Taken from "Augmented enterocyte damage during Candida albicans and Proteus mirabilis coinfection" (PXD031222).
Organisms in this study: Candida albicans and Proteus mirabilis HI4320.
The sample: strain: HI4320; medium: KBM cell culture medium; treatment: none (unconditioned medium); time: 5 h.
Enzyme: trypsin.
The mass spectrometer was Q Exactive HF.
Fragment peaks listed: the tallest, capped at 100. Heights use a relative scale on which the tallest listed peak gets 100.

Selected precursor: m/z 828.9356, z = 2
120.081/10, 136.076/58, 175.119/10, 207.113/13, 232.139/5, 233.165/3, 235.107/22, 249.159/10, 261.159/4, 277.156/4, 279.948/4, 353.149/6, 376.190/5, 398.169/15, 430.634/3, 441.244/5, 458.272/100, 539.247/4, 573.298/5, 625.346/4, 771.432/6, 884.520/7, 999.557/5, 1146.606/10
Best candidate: YAYIFDIVVDPSVR [very strong, 99%]
Mods: none
Precursor mass error: +0.4 ppm
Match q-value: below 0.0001
Source protein: Acetyltransferase (PMI0634, B4ESX4)
Protein positions: 86-99
Order taken from the database: Y1-A2, P11-V13
What each peak is:
mz,ion
458.272,y_4
136.076,immonium Y
235.107,b_2
398.169,b_3
207.113,a_2
249.159,internal-YI-CO
120.081,immonium F
1146.606,y_10
175.119,y_1
884.520,y_8
771.432,y_7
999.557,y_9
441.244,y_4-NH3
573.298,y_5
277.156,internal-YI
539.247,internal-YIFD
261.159,internal-IF
233.165,internal-IF-CO